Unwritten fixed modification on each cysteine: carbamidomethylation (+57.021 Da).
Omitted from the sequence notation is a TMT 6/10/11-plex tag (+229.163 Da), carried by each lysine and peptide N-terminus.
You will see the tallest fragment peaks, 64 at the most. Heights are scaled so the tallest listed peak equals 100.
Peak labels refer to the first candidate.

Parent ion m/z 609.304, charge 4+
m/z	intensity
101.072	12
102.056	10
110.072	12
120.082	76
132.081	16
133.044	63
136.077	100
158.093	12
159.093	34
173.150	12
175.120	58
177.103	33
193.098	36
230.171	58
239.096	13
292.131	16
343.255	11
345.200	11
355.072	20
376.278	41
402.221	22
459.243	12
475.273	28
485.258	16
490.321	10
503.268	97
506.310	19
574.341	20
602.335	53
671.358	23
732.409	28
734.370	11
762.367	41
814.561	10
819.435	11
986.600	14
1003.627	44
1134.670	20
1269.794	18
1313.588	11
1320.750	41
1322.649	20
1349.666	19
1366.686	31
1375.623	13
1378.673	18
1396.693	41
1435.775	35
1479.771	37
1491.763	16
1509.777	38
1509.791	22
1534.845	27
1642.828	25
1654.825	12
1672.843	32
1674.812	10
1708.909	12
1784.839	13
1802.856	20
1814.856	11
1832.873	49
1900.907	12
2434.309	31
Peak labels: -
Possible peptides: unknown
Measured neutral mass: 2433.187 Da

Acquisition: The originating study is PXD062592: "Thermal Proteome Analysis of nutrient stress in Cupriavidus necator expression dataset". Organism(s): Cupriavidus necator H16. Conditions of this sample: strain: H16; material: cells. Protein cleavage by trypsin. Acquisition instrument: Q Exactive. Charge deconvolution was applied to those fragments whose charge was readable.